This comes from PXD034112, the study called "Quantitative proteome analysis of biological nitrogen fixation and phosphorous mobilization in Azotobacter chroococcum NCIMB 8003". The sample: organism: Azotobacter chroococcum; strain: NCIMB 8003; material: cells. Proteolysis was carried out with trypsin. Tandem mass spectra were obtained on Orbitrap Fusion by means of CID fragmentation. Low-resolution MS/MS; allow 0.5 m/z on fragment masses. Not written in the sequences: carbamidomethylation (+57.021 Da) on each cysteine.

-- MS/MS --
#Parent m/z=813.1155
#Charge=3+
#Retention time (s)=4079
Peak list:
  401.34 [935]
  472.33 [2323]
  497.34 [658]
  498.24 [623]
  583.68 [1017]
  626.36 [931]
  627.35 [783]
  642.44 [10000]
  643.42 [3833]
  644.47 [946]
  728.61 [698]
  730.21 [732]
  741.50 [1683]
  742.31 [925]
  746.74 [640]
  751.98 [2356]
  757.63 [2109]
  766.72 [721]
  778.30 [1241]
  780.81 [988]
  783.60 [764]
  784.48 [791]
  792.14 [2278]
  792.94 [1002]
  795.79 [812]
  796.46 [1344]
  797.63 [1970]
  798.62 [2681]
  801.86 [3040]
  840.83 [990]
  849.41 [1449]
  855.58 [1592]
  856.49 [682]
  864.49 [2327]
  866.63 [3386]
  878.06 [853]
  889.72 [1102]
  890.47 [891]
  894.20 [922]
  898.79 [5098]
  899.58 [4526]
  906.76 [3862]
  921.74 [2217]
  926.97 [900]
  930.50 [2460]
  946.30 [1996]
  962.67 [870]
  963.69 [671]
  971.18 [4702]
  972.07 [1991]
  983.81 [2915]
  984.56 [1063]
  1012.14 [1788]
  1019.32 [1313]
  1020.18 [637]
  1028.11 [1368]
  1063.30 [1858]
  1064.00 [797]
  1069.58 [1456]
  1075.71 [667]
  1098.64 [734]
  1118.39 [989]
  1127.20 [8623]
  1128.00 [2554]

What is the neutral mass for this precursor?
Subtract 1.00728 from the m/z and multiply the result by 3: 2436.325 Da.

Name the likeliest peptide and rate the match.
#1 ALQAIEGLKGDNEDQNVGIALLR (prob. 99%)

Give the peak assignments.
401.34 is y3+ | 472.33 is y4+ | 497.34 is b5+ | 626.36 is b6+ | 642.44 is y6+ | 643.42 is y6+ M+1 | 741.50 is y7+ | 742.31 is y7+ M+1 | 751.98 is y21+++ | 757.63 is y14++ | 792.14 is b15++ | 796.46 is b8+ | 855.58 is y8+ | 856.49 is y8+ M+1 | 878.06 is y16++ | 898.79 is b17++ | 906.76 is y17++ | 926.97 is b18++ | 971.18 is y18++ | 983.81 is b19++ or y9+ | 1063.30 is y20++ | 1075.71 is b21++ | 1098.64 is y10+ | 1127.20 is y21++